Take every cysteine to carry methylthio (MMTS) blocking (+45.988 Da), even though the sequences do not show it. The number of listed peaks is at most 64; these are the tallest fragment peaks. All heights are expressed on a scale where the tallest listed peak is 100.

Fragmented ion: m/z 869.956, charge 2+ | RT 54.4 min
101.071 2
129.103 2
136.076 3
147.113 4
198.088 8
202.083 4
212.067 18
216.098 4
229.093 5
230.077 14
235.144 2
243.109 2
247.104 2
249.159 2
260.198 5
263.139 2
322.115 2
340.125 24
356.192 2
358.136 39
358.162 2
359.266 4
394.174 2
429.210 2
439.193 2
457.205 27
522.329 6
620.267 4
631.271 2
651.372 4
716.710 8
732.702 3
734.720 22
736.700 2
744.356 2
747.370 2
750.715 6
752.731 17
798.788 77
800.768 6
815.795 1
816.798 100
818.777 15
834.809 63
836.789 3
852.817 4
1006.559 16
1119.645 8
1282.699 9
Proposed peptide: (fo)-GGSQVYIGNALEYVLK, probability 0.90
Share of listed intensity explained: 36%; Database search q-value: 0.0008; Taxon: Mus musculus; Residues whose order the peaks leave open: G1-S3, G8-L11
What each peak is: {"358.136": "b4", "457.205": "b5", "340.125": "b4-H2O", "212.067": "b3-H2O", "1006.559": "y9", "230.077": "b3", "1282.699": "y11", "1119.645": "y10", "522.329": "y4", "260.198": "y2", "202.083": "a3", "620.267": "b6", "651.372": "y5", "359.266": "y3", "147.113": "y1", "136.076": "immonium Y", "429.210": "a5", "129.103": "y1-H2O", "243.109": "internal-GNA", "101.071": "immonium Q", "356.192": "internal-IGNA", "439.193": "b5-H2O"}

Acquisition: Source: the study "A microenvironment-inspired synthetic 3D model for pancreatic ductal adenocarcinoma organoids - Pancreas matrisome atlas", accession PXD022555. Organism of origin: Mus musculus. Peptides were generated by digestion with trypsin. Instrument used: Q Exactive HF-X.